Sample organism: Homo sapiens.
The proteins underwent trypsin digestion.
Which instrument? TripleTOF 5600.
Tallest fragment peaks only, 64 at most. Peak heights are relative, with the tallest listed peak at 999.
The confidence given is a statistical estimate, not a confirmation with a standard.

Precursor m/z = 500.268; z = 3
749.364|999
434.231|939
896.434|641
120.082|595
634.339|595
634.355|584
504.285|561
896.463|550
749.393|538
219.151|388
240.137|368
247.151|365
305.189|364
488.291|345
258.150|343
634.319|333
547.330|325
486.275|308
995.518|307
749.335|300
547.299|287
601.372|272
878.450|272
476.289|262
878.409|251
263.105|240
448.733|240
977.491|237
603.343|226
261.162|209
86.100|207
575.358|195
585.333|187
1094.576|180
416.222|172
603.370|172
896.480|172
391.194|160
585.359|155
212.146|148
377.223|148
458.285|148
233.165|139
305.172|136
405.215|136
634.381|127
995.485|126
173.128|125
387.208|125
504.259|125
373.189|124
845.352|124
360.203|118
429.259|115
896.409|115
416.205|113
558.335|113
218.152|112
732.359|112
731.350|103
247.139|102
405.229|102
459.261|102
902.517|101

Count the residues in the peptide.
Length: 14 residues.

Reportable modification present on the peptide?
Modifications to report: none.

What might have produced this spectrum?
GSIFVVFDSIESAK
Confidence: secure

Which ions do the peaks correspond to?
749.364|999 y7
434.231|939 y4
896.434|641 y8
120.082|595 imm(F)
634.339|595 y6
634.355|584 ?
504.285|561 b5
896.463|550 ?
749.393|538 ?
219.151|388 ?
240.137|368 b3-18
247.151|365 ?
305.189|364 ?
488.291|345 ?
258.150|343 ?
634.319|333 ?
547.330|325 ?
486.275|308 b5-18
995.518|307 y9
749.335|300 ?
547.299|287 y5
601.372|272 ?
878.450|272 ?
476.289|262 a5
878.409|251 y8-18
263.105|240 internal FD
448.733|240 ?
977.491|237 y9-18
603.343|226 b6
261.162|209 internal IF
86.100|207 ?
575.358|195 a6
585.333|187 b6-18
1094.576|180 y10
416.222|172 ?
603.370|172 ?
896.480|172 ?
391.194|160 ?
585.359|155 ?
212.146|148 ?
377.223|148 ?
458.285|148 ?
233.165|139 internal IF-28
305.172|136 ?
405.215|136 b4
634.381|127 ?
995.485|126 ?
173.128|125 ?
387.208|125 b4-18
504.259|125 ?
373.189|124 ?
845.352|124 ?
360.203|118 ?
429.259|115 ?
896.409|115 ?
416.205|113 ?
558.335|113 ?
218.152|112 y2
732.359|112 ?
731.350|103 y7-18
247.139|102 ?
405.229|102 ?
459.261|102 ?
902.517|101 ?

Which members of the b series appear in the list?
b4, b5 and b6.

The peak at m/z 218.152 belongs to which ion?
m/z: 218.152 | Ion: y2 | Description: the last 2 residues (AK), charge 1+